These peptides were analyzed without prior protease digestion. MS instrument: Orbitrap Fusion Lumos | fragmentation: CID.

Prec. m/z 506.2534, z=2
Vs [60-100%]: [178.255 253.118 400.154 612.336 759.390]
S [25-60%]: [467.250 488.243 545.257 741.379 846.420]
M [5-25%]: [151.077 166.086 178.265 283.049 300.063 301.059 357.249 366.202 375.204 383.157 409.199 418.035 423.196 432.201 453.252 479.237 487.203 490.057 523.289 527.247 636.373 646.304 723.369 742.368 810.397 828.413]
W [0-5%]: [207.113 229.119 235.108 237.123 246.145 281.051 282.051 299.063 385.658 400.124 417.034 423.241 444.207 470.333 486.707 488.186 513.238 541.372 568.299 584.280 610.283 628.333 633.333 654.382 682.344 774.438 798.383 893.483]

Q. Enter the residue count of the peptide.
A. The peptide is 9 residues long.

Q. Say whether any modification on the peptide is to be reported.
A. No, there is none to report.

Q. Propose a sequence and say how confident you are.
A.
#1 ETVNTTISF [95%]

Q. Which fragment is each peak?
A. 166.086 [y1+]; 253.118 [y2+]; 366.202 [y3+]; 467.250 [y4+]; 568.299 [y5+]; 682.344 [y6+]; 444.207 [b4+]; 545.257 [b5+]; 646.304 [b6+]; 759.390 [b7+]; 846.420 [b8+]; 235.108 [y2-H2O+]; 527.247 [b5-H2O+]; 741.379 [b7-H2O+]; 742.368 [b7-NH3+]; 828.413 [b8-H2O+]

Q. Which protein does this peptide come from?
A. Lymphocyte antigen 96 (LY96, Q9Y6Y9), residues 111 to 119.

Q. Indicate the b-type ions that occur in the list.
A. b4, b5, b6, b7 and b8.

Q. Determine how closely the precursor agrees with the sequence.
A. The expected m/z is 506.2533, making the error +0.2 ppm.